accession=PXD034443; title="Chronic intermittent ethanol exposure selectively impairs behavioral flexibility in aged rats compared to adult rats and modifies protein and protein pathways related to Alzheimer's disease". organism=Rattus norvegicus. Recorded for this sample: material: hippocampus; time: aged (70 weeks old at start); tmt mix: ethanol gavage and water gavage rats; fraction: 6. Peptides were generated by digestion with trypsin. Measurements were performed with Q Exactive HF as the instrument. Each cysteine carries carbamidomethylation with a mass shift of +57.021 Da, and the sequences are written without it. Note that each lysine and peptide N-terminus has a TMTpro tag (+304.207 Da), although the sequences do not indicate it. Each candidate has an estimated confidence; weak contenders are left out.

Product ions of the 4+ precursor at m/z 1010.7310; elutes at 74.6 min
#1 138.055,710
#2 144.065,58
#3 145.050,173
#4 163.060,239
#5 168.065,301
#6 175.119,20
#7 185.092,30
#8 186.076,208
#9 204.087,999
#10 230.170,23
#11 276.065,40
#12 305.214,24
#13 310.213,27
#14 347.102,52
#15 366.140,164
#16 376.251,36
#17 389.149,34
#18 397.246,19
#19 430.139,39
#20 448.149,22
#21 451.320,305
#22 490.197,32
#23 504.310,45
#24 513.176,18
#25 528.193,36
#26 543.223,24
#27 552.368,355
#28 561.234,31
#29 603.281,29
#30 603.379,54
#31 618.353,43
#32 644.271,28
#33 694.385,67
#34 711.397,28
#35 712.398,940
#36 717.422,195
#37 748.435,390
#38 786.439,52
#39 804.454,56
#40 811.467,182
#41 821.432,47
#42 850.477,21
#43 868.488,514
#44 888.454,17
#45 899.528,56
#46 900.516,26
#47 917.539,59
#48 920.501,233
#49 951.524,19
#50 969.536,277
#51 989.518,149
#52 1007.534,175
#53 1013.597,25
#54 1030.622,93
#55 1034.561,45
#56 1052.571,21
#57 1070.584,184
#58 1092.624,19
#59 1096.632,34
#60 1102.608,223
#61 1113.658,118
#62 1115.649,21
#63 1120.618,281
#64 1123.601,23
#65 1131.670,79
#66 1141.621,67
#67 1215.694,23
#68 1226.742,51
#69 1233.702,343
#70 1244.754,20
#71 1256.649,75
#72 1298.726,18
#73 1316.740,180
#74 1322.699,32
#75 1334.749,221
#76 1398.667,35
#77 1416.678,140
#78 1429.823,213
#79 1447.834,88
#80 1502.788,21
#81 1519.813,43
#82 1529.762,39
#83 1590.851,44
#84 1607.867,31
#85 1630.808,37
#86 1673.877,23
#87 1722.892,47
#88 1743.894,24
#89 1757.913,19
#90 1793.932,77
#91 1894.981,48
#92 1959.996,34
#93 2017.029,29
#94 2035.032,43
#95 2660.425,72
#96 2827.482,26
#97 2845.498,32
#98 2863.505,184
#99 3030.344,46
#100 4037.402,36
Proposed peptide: AQN[Glycan:HexNAc2Hex6]VSILTLCDATTGVCTK selected as M+1
Estimated confidence: very likely, 90%
Modified residues: an N-glycan of composition HexNAc2Hex6 on N3 | Molecular formula: C152[13C]14H282N28[15N]4O77S2 | Calculated mass: 4037.8927 Da | Intensity explained: 65% | Neutral mass: 4038.895 Da (M+1 peak)
What each peak is:
HexNAc fragment: 138.055
HexNAc fragment: 144.065
HexNAc-2H2O: 168.065
HexNAc-H2O: 186.076
HexNAc: 204.087
int CD: 276.065
whole tag: 305.214
int CDA: 347.102
HexHexNAc: 366.140
b1: 376.251
int LCD: 389.149
int CDAT: 448.149
y1: 451.320
int TLCD: 490.197
b2: 504.310
Hex2HexNAc: 528.193
y2: 552.368
b3: 618.353
y3-H2O: 694.385
y3: 712.398
b4: 717.422
b5-H2O: 786.439
b5: 804.454
y4: 811.467
y5-H2O: 850.477
y5: 868.488
b6-H2O: 899.528
b6-NH3: 900.516
b6: 917.539
y6-H2O: 951.524
y6: 969.536
b7-NH3: 1013.597
b7: 1030.622
y7-H2O: 1052.571
y7: 1070.584
b8-H2O: 1113.658
y8-H2O: 1123.601
b8: 1131.670
y8: 1141.621
b9-H2O: 1226.742
b9: 1244.754
y9: 1256.649
y10-H2O: 1398.667
y10: 1416.678
b11-NH3: 1502.788
b11: 1519.813
y11: 1529.762
b12: 1590.851
y12: 1630.808
b13-H2O: 1673.877
y13: 1743.894
Y0: 2660.425
Y1: 2863.505